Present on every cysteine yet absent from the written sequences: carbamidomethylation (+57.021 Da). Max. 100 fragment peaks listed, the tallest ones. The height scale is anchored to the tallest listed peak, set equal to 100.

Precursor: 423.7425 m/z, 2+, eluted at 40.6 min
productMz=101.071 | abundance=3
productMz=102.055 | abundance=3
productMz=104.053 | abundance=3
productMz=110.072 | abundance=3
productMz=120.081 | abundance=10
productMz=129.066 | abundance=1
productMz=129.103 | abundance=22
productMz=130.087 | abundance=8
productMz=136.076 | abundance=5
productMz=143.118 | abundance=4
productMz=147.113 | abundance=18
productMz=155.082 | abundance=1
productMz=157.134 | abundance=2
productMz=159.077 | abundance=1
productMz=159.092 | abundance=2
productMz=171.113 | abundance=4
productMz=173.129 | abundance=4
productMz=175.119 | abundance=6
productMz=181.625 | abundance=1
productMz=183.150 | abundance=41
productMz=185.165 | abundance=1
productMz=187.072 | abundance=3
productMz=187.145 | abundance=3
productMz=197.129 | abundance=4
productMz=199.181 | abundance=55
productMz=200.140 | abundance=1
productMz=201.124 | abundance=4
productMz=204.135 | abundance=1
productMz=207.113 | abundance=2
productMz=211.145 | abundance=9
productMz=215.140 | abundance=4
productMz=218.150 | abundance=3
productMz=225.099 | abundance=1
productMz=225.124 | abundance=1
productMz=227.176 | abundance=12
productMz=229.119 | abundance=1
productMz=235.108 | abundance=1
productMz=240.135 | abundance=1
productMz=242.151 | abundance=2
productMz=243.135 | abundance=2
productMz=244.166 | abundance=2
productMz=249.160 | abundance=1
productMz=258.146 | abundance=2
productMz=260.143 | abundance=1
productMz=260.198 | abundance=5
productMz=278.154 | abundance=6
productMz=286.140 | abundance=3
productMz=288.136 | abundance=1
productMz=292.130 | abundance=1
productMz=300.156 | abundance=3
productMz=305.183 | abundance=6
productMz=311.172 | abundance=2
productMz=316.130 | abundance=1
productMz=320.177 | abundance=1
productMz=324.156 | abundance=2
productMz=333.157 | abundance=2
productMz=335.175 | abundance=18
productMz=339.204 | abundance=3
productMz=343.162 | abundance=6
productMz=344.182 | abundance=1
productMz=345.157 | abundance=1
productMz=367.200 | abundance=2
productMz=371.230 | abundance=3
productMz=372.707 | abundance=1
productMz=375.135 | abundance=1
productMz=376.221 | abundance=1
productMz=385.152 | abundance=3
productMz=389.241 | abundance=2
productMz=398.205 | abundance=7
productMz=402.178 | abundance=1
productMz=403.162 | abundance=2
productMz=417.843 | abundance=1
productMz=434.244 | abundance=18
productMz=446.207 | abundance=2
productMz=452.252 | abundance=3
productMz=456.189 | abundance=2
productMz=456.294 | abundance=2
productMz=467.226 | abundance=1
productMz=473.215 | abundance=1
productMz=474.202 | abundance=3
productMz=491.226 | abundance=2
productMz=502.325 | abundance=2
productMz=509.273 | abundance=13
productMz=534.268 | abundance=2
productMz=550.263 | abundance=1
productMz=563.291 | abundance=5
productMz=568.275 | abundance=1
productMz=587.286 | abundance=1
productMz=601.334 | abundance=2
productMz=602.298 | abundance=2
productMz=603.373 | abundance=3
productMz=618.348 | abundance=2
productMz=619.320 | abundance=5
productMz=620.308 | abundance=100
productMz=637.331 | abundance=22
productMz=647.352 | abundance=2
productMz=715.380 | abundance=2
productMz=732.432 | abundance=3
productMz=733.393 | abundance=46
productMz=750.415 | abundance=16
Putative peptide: ILGEVGMK, probability 0.99
Molecular formula: C37H67N9O11S
Calculated mass: 845.4681 Da
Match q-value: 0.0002
Source protein: Peroxidasin (Pxdn, G3HBI1)
Taxon: Cricetulus griseus
Residues the ladder does not order: none
Ions assigned: E immonium (102.055), M immonium (104.053), y1-H2O (129.103), y1-NH3 (130.087), int. LG-CO (143.118), y1 (147.113), int. GE-CO (159.077), int. LG (171.113), int. GE (187.072), a2 (199.181), b2 (227.176), int. EV (229.119), y2-H2O (260.143), y2 (278.154), int. GEV (286.140), int. VGM (288.136), int. LGE (300.156), y3 (335.175), int. GEVG (343.162), y7 2+ (367.200), y4 (434.244), y5 (563.291), y6-H2O (602.298), y6 (620.308), y7-H2O (715.380), y7 (733.393)
Probable second peptide in the scan: LSHETVTIELK, charge 3, m/z 423.91; its peaks: b2 (201.124), y2 (260.198), y3 (389.241), b4 (467.226), y4 (502.325), b5 (568.275), y5 (603.373)

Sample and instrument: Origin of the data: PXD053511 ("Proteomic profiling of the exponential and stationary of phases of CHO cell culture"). Sample: Cricetulus griseus. Cells treated briefly with cycloheximide, pelleted, RIPA lysis with sonication, semi-automated SP3 tryptic digestion; nano-LC C18 (50 cm PepMap) 140 min gradient, Orbitrap Eclipse positive-mode DDA with HCD, Orbitrap MS2. Experimental condition: strain: CHO-K1GS (non-antibody producing); material: cell pellet; medium: CD FortiCHO with 4 mM L-glutamine; treatment: cycloheximide before harvest; dose: 100 µg/ml for 5 min; time: 96 h (exponential phase). The enzyme used for digestion was trypsin. Fragmentation by HCD; spectra measured on Orbitrap Eclipse.